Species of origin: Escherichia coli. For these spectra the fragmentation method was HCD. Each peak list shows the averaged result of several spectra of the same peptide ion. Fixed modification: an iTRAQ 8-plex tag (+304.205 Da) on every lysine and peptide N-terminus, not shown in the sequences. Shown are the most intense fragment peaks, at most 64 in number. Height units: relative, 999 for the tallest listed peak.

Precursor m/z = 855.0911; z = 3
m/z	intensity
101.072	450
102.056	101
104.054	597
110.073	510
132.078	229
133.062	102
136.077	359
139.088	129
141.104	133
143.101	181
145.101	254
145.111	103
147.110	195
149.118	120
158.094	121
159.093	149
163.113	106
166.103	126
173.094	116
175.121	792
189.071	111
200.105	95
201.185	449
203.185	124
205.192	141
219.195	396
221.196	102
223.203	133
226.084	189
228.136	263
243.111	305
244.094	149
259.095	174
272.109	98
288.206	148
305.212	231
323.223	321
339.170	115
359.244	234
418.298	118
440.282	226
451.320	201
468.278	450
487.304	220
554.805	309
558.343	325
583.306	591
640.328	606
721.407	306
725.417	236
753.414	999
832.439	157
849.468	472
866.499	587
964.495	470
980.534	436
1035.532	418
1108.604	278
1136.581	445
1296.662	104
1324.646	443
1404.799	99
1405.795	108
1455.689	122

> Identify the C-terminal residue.
R, that is, arginine.

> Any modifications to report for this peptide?
Yes, deamidation on N2.

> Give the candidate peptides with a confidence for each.
YN[+0.9840]GILNQMGMTADQYAQALR
Est. probability: 99%
Also possible: none

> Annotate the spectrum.
753.414  b(4)
175.121  y(1)
640.328  b(3)
104.054  immonium M
583.306  b(2)
866.499  b(5)
849.468  y(7)
964.495  y(8)
101.072  immonium Q
468.278  b(1)
1136.581  y(10)
1324.646  y(12)
980.534  b(6)
1035.532  y(9)
136.077  immonium Y
558.343  y(5)
721.407  y(6)
243.111  internal NQ
1108.604  b(7)
228.136  internal LN
145.101  internal TA-CO
725.417  a(4)
359.244  y(3)
305.212  cleaved tag
440.282  a(1)
487.304  y(4)
832.439  y(7)-NH3
244.094  internal DQ
288.206  y(2)
1455.689  y(13)
158.094  y(1)-NH3
173.094  internal TA
189.071  internal MG
1296.662  b(9)
200.105  internal AQ